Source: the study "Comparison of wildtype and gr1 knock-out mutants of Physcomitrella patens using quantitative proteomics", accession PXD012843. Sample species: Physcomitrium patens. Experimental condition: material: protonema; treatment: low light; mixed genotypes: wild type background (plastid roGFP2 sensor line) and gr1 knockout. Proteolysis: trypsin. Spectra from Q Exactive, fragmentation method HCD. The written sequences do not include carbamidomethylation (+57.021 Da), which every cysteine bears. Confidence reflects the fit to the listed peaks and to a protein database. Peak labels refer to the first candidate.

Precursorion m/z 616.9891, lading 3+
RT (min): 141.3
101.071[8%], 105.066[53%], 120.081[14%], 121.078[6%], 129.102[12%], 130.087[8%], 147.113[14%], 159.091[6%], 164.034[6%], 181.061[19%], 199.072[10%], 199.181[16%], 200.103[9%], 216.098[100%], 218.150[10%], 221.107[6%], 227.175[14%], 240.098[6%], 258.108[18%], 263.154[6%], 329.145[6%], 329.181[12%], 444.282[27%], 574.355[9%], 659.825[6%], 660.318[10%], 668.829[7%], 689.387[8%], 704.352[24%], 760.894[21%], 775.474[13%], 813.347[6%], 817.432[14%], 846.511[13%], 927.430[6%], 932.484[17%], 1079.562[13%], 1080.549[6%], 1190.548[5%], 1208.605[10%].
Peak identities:
y1 +K 147.113
y2 +A 218.150
y5 +KDL 574.355
y6 +D 689.387
y8 +GW 932.484
y9 +F 1079.562
y10 +E 1208.605
y11²⁺ +Q 668.829
y12²⁺ +A 704.352
y13²⁺ +L 760.894
y14²⁺ +I 817.432
b2 +SQ 216.098
b3 +I 329.181
y1-H2O 129.102
y1-NH3 130.087
y11-H2O²⁺ 659.825
y11-NH3²⁺ 660.318
b2-NH3 199.072
internal IL-CO 199.181
internal AQ 200.103
internal IL 227.175
internal QE-H2O 240.098
internal QE 258.108
internal AQE 329.145
imm. Q 101.071
imm. F 120.081
imm. W 159.091
Candidate sequences:
1. SQILAQEFGWDKDLAK | 0.99
Modifications: none
Elemental formula: C84H129N21O26
Calculated monoisotopic mass: 1847.9418 Da
Backbone bonds with an ion: 11 of 15
Stretches of unproven order: S1-Q2, G9-W10, K12-L14